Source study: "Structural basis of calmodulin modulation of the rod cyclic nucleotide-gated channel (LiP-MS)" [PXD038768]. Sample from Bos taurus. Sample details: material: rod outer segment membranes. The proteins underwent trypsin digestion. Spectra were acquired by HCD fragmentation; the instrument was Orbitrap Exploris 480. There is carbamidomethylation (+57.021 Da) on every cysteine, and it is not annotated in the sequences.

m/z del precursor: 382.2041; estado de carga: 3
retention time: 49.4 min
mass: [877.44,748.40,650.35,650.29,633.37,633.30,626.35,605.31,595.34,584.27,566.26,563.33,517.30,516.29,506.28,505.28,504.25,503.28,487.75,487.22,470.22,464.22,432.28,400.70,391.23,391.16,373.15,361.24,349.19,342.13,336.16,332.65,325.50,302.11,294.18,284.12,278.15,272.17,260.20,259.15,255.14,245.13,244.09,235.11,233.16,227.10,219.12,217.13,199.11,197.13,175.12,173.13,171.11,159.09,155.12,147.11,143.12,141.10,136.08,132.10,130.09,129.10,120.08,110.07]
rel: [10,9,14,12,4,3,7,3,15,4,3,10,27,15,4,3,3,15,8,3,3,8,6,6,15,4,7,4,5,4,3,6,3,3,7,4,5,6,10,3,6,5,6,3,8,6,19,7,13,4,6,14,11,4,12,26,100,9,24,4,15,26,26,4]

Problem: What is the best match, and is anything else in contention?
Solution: GIPEDKNPFK, probability 0.99

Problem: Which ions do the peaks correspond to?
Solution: 120.08 [F immonium], 129.10 [y1-H2O], 130.09 [y1-NH3], 143.12 [a2], 147.11 [y1], 171.11 [b2], 294.18 [y2], 325.50 [y8³⁺], 342.13 [int. PED], 391.23 [y3], 470.22 [int. PEDK], 487.22 [int. EDKN], 487.75 [y8²⁺], 505.28 [y4], 584.27 [int. PEDKN], 633.37 [y5], 748.40 [y6], 877.44 [y7]